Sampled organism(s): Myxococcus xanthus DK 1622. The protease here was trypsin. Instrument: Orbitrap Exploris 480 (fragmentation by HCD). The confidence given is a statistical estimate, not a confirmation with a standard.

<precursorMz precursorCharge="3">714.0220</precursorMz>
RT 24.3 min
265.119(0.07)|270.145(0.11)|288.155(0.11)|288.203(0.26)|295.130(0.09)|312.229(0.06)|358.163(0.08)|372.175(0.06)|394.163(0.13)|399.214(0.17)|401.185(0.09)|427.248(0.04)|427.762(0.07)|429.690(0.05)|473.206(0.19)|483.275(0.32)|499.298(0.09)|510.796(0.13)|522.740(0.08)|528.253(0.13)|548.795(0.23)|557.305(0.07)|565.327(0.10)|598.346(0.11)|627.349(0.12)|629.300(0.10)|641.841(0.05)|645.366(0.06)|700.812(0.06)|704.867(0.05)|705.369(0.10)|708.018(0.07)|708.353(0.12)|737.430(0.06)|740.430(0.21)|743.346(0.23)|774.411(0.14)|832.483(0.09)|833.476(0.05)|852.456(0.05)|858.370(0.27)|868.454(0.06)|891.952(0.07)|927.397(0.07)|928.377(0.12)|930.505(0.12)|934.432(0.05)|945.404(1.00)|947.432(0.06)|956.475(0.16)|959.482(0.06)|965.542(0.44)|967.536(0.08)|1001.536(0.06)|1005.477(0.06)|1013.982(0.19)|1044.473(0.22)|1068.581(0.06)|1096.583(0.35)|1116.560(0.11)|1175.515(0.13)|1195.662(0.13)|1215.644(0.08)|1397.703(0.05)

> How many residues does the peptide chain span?
The peptide has 18 residues.

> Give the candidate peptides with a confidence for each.
LDELRLPQMVSDNTESHR
Estimated probability: 0.99

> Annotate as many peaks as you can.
[(358.16, "b3"), (372.18, "y6^2"), (399.21, "y3"), (429.69, "y7^2"), (473.21, "y8^2"), (483.28, "b8^2"), (522.74, "y9^2"), (528.25, "y4"), (548.80, "b9^2"), (627.35, "b5"), (629.30, "y5"), (641.84, "b11^2"), (700.81, "y12^2"), (708.02, "parent-18^3"), (708.35, "parent-17^3"), (740.43, "b6"), (743.35, "y6"), (858.37, "y7"), (891.95, "y15^2"), (927.40, "y8-18"), (928.38, "y8-17"), (945.40, "y8"), (956.48, "y16^2"), (965.54, "b8"), (1005.48, "y17-17^2"), (1013.98, "y17^2"), (1044.47, "y9"), (1096.58, "b9"), (1175.52, "y10"), (1195.66, "b10"), (1397.70, "b12")]